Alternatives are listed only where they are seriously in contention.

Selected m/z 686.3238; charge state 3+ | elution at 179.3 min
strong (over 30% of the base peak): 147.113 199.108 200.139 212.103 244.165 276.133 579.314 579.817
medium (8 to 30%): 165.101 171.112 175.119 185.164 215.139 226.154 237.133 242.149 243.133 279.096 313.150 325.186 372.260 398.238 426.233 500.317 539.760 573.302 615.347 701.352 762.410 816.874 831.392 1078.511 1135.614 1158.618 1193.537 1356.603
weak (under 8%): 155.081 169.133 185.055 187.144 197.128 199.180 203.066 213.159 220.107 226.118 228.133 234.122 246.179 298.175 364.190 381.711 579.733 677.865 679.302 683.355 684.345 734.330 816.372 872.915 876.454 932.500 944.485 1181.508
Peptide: TPNIFQYDSDNFDQKPK
Conf.: 99%
Alternatives: none found
Theoretical neutral mass: 2055.9538 Da; Bond coverage: 14 of 16
Fragment annotation:
147.113,y1 +K
244.165,y2 +P
372.260,y3 +K
500.317,y4 +Q
615.347,y5 +D
762.410,y6 +F
381.711,y6²⁺
876.454,y7 +N
1078.511,y9 +SD
539.760,y9²⁺
1193.537,y10 +D
1356.603,y11 +Y
816.372,y13²⁺ +FQ
872.915,y14²⁺ +I
199.108,b2 +TP
313.150,b3 +N
426.233,b4 +I
573.302,b5 +F
701.352,b6 +Q
1181.508,b10
226.154,y2-H2O
242.149,y4-NH3²⁺
683.355,b6-H2O
171.112,a2
398.238,a4
325.186,internal PNI

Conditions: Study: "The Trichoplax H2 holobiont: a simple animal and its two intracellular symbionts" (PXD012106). organism=Trichoplax sp. H2. The protein sample was treated with trypsin for digestion. The instrument was Q Exactive, and the fragmentation method was HCD.